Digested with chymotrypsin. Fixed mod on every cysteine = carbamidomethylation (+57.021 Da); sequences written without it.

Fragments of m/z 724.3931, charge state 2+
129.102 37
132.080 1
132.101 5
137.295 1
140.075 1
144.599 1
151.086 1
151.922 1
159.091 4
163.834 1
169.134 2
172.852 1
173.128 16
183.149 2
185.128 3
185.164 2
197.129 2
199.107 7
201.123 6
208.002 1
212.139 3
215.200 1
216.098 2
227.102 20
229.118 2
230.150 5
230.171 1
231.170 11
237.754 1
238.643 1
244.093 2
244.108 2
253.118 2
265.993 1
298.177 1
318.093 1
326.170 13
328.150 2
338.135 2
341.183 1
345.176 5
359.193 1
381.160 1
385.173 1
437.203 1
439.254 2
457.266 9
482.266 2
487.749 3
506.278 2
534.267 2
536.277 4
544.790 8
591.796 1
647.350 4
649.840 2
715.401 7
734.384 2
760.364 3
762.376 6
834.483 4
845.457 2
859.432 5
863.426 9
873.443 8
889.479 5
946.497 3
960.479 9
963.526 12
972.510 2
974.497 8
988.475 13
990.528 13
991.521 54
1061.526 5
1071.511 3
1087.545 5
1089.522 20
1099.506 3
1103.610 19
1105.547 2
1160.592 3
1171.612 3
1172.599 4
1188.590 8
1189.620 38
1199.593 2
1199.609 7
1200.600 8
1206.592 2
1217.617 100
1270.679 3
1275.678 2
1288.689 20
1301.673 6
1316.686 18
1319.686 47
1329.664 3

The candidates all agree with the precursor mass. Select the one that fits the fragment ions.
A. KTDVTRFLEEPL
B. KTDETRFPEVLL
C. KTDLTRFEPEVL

Result: C, KTDLTRFEPEVL. The number of matched b and y ions is 6 for A, 6 for B and 13 for C.

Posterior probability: 99%
Ion assignments: 132.10 y1; 231.17 y2; 457.27 y4; 889.48 y7; 990.53 y8; 1103.61 y9; 1319.69 y11; 230.15 b2; 345.18 b3; 991.52 b8; 544.79 b9^2; 1217.62 b10; 1316.69 b11; 439.25 y4-H2O; 972.51 y8-H2O; 1301.67 y11-H2O; 212.14 b2-H2O; 328.15 b3-NH3; 845.46 b7-NH3; 974.50 b8-NH3; 487.75 b8-NH3^2; 536.28 b9-NH3^2; 1199.61 b10-H2O; 1200.60 b10-NH3; 649.84 b11-H2O^2; 963.53 a8; 1189.62 a10; 1288.69 a11; 199.11 internal EP-CO; 201.12 internal DL-CO; 227.10 internal EP; 229.12 internal DL; 326.17 internal PEV; 534.27 internal TRFE